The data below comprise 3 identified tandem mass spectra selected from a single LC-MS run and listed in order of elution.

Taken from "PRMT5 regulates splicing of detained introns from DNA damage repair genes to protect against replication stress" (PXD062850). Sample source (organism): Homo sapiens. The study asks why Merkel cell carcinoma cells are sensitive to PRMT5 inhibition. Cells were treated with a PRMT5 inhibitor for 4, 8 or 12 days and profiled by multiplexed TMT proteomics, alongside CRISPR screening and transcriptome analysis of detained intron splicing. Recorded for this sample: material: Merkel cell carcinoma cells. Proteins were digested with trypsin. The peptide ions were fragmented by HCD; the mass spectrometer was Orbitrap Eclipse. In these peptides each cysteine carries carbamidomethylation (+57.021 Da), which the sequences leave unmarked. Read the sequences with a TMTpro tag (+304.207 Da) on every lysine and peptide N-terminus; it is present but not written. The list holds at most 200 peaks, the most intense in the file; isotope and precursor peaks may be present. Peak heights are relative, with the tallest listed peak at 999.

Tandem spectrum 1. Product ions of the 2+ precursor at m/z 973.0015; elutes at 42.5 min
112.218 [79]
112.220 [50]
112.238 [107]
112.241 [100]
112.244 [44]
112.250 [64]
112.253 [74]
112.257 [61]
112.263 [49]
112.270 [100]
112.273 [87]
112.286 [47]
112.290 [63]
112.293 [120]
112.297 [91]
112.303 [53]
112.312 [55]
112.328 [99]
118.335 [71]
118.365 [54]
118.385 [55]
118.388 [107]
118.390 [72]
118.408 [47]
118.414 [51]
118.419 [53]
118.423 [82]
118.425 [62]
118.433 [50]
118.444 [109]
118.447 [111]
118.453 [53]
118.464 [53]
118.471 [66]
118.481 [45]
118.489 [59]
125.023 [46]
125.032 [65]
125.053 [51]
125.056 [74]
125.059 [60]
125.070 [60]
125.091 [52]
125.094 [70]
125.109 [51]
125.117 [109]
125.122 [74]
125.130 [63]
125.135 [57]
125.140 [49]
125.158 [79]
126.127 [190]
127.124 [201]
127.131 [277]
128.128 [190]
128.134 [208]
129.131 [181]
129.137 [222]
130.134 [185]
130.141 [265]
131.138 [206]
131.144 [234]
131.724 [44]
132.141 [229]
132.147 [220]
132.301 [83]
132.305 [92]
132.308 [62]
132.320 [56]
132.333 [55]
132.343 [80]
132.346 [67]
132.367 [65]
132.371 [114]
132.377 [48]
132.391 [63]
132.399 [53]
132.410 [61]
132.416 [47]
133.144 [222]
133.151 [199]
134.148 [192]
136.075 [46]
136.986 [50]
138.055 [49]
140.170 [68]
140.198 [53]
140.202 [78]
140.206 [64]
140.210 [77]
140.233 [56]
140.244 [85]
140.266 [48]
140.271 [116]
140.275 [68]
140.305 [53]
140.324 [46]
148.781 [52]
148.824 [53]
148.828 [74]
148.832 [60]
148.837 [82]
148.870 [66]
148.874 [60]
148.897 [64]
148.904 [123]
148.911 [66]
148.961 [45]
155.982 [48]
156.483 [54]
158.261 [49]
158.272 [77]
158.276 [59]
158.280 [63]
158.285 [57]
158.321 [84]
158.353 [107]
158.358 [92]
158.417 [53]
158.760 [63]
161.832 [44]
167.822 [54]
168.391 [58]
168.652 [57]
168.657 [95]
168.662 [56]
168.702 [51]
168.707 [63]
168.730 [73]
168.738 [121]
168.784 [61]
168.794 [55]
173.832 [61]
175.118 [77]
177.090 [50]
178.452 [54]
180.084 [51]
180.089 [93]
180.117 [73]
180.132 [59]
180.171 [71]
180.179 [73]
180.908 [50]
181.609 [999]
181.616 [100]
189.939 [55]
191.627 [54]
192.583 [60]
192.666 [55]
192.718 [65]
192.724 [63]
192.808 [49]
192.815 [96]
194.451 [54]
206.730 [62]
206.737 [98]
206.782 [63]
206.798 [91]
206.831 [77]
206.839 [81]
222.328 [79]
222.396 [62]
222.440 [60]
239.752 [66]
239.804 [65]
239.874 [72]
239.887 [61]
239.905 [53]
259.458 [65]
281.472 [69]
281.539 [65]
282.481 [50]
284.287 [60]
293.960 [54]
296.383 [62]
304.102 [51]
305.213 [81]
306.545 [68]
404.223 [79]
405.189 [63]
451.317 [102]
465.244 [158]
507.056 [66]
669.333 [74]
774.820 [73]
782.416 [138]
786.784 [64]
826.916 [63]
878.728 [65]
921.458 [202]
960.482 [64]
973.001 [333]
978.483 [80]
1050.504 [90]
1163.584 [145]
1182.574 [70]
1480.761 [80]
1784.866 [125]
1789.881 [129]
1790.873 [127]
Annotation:
| m/z | ion |
|---|---|
| 126.127 | tag reporter |
| 127.124 | tag reporter |
| 127.131 | tag reporter |
| 128.128 | tag reporter |
| 128.134 | tag reporter |
| 129.131 | tag reporter |
| 129.137 | tag reporter |
| 130.134 | tag reporter |
| 130.141 | tag reporter |
| 131.138 | tag reporter |
| 131.144 | tag reporter |
| 132.141 | tag reporter |
| 132.147 | tag reporter |
| 133.144 | tag reporter |
| 133.151 | tag reporter |
| 134.148 | tag reporter |
| 175.118 | y1 |
| 305.213 | cleaved tag |
| 404.223 | y3 |
| 465.244 | b1 |
| 669.333 | b3 |
| 782.416 | b4 |
| 921.458 | y8 |
| 973.001 | parent^2+ |
| 1050.504 | y9 |
| 1163.584 | y10 |
| 1480.761 | y13 |
Best hit: CFGLIESSTLEQTR, probability 90%
Mods: only the fixed ones | Theoretical neutral mass: 1943.9947 Da | Mass error: -3.2 ppm | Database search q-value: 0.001 | Residues the ladder does not order: F2-G3, S7-E11, Q12-T13

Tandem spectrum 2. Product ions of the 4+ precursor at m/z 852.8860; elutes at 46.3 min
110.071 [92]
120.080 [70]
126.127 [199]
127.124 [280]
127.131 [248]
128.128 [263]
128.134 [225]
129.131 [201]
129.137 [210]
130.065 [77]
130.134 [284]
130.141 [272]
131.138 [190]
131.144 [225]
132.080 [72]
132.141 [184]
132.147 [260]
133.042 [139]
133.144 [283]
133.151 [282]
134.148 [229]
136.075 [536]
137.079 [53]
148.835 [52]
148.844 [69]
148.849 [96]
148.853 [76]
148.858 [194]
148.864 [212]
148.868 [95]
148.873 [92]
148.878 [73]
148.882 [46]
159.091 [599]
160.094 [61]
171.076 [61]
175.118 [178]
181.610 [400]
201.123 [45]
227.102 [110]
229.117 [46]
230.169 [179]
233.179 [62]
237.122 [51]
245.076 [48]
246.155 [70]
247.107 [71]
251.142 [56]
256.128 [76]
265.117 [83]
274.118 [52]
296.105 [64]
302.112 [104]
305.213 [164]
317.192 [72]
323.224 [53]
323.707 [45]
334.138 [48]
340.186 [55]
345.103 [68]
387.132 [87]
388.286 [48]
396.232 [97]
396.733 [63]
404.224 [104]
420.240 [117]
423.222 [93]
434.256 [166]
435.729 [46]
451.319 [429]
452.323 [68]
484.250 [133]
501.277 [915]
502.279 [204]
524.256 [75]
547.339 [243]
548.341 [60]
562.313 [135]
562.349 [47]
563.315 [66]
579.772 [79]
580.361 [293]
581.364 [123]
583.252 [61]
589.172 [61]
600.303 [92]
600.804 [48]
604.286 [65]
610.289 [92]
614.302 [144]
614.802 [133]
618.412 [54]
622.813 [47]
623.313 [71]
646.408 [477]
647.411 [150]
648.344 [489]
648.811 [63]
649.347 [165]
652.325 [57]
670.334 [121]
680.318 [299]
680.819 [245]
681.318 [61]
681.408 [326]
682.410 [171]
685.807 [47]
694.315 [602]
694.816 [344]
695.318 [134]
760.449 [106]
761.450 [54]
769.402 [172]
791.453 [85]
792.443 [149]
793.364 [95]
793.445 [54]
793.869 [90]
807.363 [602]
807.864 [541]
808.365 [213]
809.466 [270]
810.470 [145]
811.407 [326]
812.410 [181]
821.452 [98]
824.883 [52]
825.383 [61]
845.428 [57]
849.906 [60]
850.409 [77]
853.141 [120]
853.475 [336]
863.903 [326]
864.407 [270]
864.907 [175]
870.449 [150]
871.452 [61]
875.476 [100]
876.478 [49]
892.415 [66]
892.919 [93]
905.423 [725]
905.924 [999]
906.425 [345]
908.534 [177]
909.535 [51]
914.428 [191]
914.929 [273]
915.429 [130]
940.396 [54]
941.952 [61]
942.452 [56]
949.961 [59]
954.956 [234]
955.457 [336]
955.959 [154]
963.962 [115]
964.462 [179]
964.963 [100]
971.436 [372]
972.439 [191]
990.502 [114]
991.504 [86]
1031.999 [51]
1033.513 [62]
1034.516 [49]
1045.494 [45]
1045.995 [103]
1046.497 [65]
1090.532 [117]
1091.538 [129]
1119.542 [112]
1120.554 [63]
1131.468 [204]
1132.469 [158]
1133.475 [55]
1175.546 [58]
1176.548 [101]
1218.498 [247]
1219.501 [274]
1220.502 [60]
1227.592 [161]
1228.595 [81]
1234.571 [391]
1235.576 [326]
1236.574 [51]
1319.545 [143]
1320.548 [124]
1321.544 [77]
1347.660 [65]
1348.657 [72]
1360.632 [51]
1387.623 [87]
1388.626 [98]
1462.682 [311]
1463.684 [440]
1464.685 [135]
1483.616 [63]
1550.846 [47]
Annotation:
| m/z | ion |
|---|---|
| 110.071 | immonium H |
| 120.080 | immonium F |
| 126.127 | tag reporter |
| 127.124 | tag reporter |
| 127.131 | tag reporter |
| 128.128 | tag reporter |
| 128.134 | tag reporter |
| 129.131 | tag reporter |
| 129.137 | tag reporter |
| 130.134 | tag reporter |
| 130.141 | tag reporter |
| 131.138 | tag reporter |
| 131.144 | tag reporter |
| 132.141 | tag reporter |
| 132.147 | tag reporter |
| 133.042 | immonium C(cam) |
| 133.144 | tag reporter |
| 133.151 | tag reporter |
| 134.148 | tag reporter |
| 136.075 | immonium Y |
| 137.079 | immonium Y 13C |
| 175.118 | y1 |
| 201.123 | int VT |
| 227.102 | int PE |
| 237.122 | int TY-CO |
| 246.155 | y2 |
| 247.107 | int TY-H2O |
| 251.142 | y5^2+ |
| 256.128 | int PSA |
| 265.117 | int TY |
| 305.213 | cleaved tag |
| 317.192 | y3 |
| 340.186 | int PEI |
| 387.132 | int CPE |
| 404.224 | y4 |
| 420.240 | b1 |
| 484.250 | y5-NH3 |
| 501.277 | y5 |
| 502.279 | y5 13C |
| 614.302 | b8^2+ |
| 614.802 | b8^2+ 13C |
| 648.344 | y6 |
| 649.347 | y6 13C |
| 652.325 | b3-H2O |
| 670.334 | b3 |
| 694.315 | b9^2+ |
| 694.816 | b9^2+ 13C |
| 695.318 | b9^2+ 13C2 |
| 769.402 | b4 |
| 807.363 | b11^2+ |
| 807.864 | b11^2+ 13C |
| 808.365 | b11^2+ 13C2 |
| 811.407 | y7 |
| 812.410 | y7 13C |
| 863.903 | b12^2+ |
| 864.407 | b12^2+ 13C |
| 864.907 | b12^2+ 13C2 |
| 870.449 | b5 |
| 871.452 | b5 13C |
| 905.423 | b13-H2O^2+ |
| 905.924 | b13-H2O^2+ 13C |
| 906.425 | b13-H2O^2+ 13C2 |
| 914.428 | b13^2+ |
| 914.929 | b13^2+ 13C |
| 915.429 | b13^2+ 13C2 |
| 954.956 | b14-H2O^2+ |
| 955.457 | b14-H2O^2+ 13C |
| 955.959 | b14-H2O^2+ 13C2 |
| 963.962 | b14^2+ |
| 964.462 | b14^2+ 13C |
| 964.963 | b14^2+ 13C2 |
| 971.436 | y8 |
| 972.439 | y8 13C |
| 1033.513 | b6 |
| 1034.516 | b6 13C |
| 1045.494 | b15^2+ |
| 1045.995 | b15^2+ 13C |
| 1046.497 | b15^2+ 13C2 |
| 1090.532 | b7 |
| 1091.538 | b7 13C |
| 1131.468 | y9 |
| 1132.469 | y9 13C |
| 1133.475 | y9 13C2 |
| 1218.498 | y10 |
| 1219.501 | y10 13C |
| 1220.502 | y10 13C2 |
| 1227.592 | b8 |
| 1228.595 | b8 13C |
| 1319.545 | y11 |
| 1320.548 | y11 13C |
| 1321.544 | y11 13C2 |
| 1387.623 | b9 |
| 1388.626 | b9 13C |
Best hit: DYSVTYGHCPEITVYTSCCYFPSAAR, probability 99%
Mods: only the fixed ones | Theoretical neutral mass: 3407.5222 Da | Mass error: -2.1 ppm | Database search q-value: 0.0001 | Residues the ladder does not order: Y2-S3, P10-E11
Apparently also in the isolation window: ELVNDDEDIDWVQTEK, 3+, precursor 852.77. Ions: y1 451.319, b2 547.339, y2 580.361, b3 646.408, y3 681.408, b4 760.449, y4 809.466, b5 875.476, y5 908.534, b6 990.502, b7 1119.542, b8 1234.571, b9 1347.660, b10 1462.682

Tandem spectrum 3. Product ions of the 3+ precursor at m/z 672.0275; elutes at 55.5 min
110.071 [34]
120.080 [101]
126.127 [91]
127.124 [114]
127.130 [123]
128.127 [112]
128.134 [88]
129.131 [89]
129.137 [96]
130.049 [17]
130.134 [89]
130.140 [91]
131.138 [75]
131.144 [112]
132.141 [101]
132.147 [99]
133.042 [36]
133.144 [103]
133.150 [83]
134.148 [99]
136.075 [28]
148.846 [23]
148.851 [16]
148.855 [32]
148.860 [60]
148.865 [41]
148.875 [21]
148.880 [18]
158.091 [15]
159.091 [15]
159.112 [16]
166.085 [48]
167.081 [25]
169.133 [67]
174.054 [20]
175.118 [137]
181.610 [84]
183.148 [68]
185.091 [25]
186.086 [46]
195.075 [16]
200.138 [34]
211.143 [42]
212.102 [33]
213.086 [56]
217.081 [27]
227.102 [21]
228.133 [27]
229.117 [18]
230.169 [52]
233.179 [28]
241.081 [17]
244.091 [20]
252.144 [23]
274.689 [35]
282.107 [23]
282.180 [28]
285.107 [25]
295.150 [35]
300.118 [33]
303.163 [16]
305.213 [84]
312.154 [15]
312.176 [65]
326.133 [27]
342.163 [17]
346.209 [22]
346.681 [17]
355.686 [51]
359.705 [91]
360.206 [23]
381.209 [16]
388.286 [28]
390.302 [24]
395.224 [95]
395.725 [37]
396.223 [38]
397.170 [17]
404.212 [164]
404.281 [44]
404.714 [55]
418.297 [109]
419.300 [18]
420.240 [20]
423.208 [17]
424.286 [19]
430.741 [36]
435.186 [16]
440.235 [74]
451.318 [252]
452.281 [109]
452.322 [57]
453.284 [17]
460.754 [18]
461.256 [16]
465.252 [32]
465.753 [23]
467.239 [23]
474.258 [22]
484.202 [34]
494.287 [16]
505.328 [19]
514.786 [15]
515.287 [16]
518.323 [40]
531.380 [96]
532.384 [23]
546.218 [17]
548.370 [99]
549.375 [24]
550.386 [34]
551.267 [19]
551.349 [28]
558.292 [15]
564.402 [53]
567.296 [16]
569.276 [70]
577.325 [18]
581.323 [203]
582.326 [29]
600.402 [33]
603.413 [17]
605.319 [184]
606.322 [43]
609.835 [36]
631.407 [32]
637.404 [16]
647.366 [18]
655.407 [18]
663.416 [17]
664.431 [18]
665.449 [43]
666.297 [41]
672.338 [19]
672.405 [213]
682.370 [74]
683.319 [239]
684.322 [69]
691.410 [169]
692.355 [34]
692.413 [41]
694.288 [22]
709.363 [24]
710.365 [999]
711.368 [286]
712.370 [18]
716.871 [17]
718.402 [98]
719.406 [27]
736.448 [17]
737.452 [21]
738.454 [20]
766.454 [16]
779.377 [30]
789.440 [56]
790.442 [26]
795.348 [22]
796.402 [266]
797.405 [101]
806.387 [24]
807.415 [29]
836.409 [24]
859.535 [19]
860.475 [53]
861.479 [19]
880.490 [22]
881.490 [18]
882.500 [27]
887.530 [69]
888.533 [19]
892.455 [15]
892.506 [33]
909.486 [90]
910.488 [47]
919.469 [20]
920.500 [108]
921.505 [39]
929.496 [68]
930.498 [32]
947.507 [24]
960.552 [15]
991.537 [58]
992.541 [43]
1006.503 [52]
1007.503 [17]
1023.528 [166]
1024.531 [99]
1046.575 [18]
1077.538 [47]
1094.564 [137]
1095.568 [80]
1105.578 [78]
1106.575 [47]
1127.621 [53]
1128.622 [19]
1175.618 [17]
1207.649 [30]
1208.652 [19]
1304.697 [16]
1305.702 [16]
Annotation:
| m/z | ion |
|---|---|
| 110.071 | immonium H |
| 120.080 | immonium F |
| 126.127 | tag reporter |
| 127.124 | tag reporter |
| 127.130 | tag reporter |
| 128.127 | tag reporter |
| 128.134 | tag reporter |
| 129.131 | tag reporter |
| 129.137 | tag reporter |
| 130.134 | tag reporter |
| 130.140 | tag reporter |
| 131.138 | tag reporter |
| 131.144 | tag reporter |
| 132.141 | tag reporter |
| 132.147 | tag reporter |
| 133.144 | tag reporter |
| 133.150 | tag reporter |
| 134.148 | tag reporter |
| 158.091 | y1-NH3 |
| 175.118 | y1 |
| 183.148 | int PL-CO |
| 186.086 | int AN |
| 200.138 | int NL-CO |
| 211.143 | int PL |
| 227.102 | int EP |
| 228.133 | int NL |
| 244.091 | int NE |
| 282.180 | int PLA |
| 295.150 | y2-NH3 |
| 305.213 | cleaved tag |
| 312.176 | y2 |
| 342.163 | y5^2+ |
| 396.223 | int PLAN |
| 423.208 | y3-NH3 |
| 424.286 | a1 |
| 440.235 | y3 |
| 452.281 | b1 |
| 453.284 | b1 13C |
| 551.267 | y4-H2O |
| 569.276 | y4 |
| 581.323 | b2 |
| 582.326 | b2 13C |
| 666.297 | y5-NH3 |
| 682.370 | a3 |
| 683.319 | y5 |
| 684.322 | y5 13C |
| 692.355 | b3-H2O |
| 710.365 | b3 |
| 711.368 | b3 13C |
| 712.370 | b3 13C2 |
| 779.377 | y6-NH3 |
| 796.402 | y6 |
| 797.405 | y6 13C |
| 807.415 | b4 |
| 892.455 | y7-NH3 |
| 892.506 | a5 |
| 909.486 | y7 |
| 910.488 | y7 13C |
| 920.500 | b5 |
| 921.505 | b5 13C |
| 991.537 | b6 |
| 992.541 | b6 13C |
| 1006.503 | y8-NH3 |
| 1007.503 | y8-NH3 13C |
| 1023.528 | y8 |
| 1024.531 | y8 13C |
| 1077.538 | y9-NH3 |
| 1094.564 | y9 |
| 1095.568 | y9 13C |
| 1105.578 | b7 |
| 1106.575 | b7 13C |
| 1207.649 | y10 |
| 1208.652 | y10 13C |
| 1304.697 | y11 |
| 1305.702 | y11 13C |
Best hit: FEEPLANLLNEQHR, probability 99%
Mods: only the fixed ones | Theoretical neutral mass: 2013.0604 Da | Mass error: +0.1 ppm | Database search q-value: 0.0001 | Residues the ladder does not order: none